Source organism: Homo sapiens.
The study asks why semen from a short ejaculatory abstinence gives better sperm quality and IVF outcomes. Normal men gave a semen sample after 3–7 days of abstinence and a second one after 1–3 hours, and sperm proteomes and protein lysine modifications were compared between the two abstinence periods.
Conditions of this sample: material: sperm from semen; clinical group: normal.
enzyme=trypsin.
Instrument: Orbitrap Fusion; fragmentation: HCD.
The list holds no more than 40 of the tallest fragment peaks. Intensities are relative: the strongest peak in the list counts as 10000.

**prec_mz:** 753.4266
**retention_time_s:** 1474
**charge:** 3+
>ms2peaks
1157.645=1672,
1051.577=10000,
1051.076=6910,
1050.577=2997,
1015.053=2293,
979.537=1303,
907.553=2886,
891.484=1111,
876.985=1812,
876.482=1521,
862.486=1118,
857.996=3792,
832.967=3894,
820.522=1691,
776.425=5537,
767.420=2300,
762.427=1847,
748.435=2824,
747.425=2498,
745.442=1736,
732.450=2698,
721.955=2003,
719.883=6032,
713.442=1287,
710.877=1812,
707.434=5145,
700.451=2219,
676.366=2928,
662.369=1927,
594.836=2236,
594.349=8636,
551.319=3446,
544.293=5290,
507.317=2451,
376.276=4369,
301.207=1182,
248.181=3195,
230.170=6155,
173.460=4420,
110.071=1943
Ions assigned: 376.276 -> y1+; 507.317 -> y2+; 594.349 -> y3+; 707.434 -> y4+; 820.522 -> y5+; 907.553 -> y6+; 1157.645 -> y8+; 857.996 -> y11++; 979.537 -> y13++; 301.207 -> b1+; 544.293 -> b3+; 551.319 -> b6++; 594.836 -> b7++; 676.366 -> b8++; 719.883 -> b9++; 776.425 -> b10++; 832.967 -> b11++; 876.482 -> b12++; 710.877 -> b9-H2O++; 767.420 -> b10-H2O++; 747.425 -> precursor-H2O+++; 230.170 -> whole tag; 876.985 -> b12++ iso1
Leading candidate: (+229.16)-AQDK(+229.16)AESYSLISMK(+229.16) 0.99
Calculated monoisotopic mass: 2257.2597 Da | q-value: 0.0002 | Protein: A-kinase anchor protein 3 (AKAP3, O75969) | Location: 397-410 | Taxon: Homo sapiens | Order taken from the database: Q2-D3, K4-E6